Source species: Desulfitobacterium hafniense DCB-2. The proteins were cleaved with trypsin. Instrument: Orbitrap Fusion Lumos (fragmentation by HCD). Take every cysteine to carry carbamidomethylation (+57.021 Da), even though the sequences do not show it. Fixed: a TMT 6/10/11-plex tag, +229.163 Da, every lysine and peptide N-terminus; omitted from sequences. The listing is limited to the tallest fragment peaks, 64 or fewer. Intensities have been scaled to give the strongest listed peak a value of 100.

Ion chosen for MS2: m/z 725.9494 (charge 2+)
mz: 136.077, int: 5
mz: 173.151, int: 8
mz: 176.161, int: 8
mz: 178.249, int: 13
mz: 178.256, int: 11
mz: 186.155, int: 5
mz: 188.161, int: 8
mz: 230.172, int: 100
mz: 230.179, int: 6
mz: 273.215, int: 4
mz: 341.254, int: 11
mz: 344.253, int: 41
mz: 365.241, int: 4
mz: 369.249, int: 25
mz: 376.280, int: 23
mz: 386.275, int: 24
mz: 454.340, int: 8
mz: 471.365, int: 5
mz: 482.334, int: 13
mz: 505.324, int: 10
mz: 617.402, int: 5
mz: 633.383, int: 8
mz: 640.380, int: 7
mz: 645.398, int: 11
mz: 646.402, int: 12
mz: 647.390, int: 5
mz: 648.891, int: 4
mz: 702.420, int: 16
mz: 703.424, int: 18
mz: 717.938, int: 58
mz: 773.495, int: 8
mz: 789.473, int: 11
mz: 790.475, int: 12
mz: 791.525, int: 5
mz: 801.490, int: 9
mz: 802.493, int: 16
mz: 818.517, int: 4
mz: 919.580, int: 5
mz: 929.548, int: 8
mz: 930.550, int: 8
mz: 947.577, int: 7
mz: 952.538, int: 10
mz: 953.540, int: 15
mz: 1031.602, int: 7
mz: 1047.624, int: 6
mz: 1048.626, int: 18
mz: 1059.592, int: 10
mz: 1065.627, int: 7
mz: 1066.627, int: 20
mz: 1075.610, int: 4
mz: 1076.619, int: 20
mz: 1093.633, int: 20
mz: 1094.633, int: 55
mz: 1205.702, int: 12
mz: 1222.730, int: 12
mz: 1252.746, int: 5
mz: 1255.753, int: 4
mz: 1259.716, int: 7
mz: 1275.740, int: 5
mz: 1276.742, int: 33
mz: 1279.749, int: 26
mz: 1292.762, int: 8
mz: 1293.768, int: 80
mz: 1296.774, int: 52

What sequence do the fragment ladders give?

The precursor, m/z 725.9494 with charge state 2+, has neutral mass 1449.884 Da.

y ladder from the C-terminus, baseline water + proton = 19.018:
y1 376.280: +357.262 = K(+229.16)
y2 505.324: +129.044 = E
y3 633.383: +128.059 = Q
y ion 789.473: +156.090 = a mass that would fit R, or G + V
y ion 952.538: +163.065 = Y
y ion 1065.627: +113.089 = L/I
Step from the final y ion to the whole peptide (MH+): 385.26 = R with the terminal +229.16

b ions read from the N-terminal end; the starting point is a proton (1.007):
b1 386.275: +385.268 = R with the terminal +229.16
b ion 818.517: +432.242 = a gap of unknown composition
From the final b ion to the full peptide (MH+, water subtracted): 614.36 = a gap of unknown composition

These steps get as far as RLY{156.090}QEK, leaving the gaps open. I and L are not distinguished.

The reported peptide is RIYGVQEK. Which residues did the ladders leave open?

156.090 Da is GV, whose residues add up to 156.090.
Whole peptide: calculated 1449.871 Da, measured 1449.884.

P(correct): 99%
Annotated peaks: {"y1": 376.280, "y2": 505.324, "y3": 633.383, "y5": 789.473, "y6": 952.538, "y7": 1065.627, "b1": 386.275, "b5": 818.517, "y7-H2O": 1047.624, "b2-NH3": 482.334, "b3-NH3": 645.398, "b4-NH3": 702.420, "b5-NH3": 801.490, "b6-NH3": 929.548, "a2": 471.365, "Y immonium": 136.077, "whole tag": 230.172, "b6-NH3 isotope": 930.550}